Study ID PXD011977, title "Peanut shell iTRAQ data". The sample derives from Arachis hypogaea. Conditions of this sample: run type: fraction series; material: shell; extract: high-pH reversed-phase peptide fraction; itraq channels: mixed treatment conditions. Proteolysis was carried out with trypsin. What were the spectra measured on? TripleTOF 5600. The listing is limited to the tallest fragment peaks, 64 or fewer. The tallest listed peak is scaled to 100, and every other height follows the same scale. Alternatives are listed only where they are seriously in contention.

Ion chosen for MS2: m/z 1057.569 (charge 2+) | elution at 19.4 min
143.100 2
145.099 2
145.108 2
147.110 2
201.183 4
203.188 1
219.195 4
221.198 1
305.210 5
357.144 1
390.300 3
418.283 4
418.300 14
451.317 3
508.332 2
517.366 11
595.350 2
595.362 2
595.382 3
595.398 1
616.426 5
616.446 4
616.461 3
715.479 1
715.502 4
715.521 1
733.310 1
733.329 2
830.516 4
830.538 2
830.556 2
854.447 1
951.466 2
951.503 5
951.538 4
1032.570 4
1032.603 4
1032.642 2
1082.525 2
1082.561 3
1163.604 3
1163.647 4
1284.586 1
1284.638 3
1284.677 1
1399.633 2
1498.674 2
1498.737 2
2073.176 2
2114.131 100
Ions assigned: 305.210: cleaved tag | 390.300: a1 | 418.300: b1 | 451.317: y1 | 508.332: y2 | 517.366: b2 | 595.362: y3 | 616.426: b3 | 715.502: b4 | 830.538: b5 | 854.447: y6 | 951.503: y7 | 1032.603: b7 | 1082.561: y8 | 1163.647: b8 | 1284.586: y10 | 1399.633: y11 | 1498.674: y12 | 2114.131: precursor
First choice: (+304.21)-IVVVDSDMPSGDSGK(+304.21) (very strong)
Calculated mass: 2113.1186 Da; Cleavages seen: 11 of 14; Order not fixed by the main ion series: S6-D7, S10-D12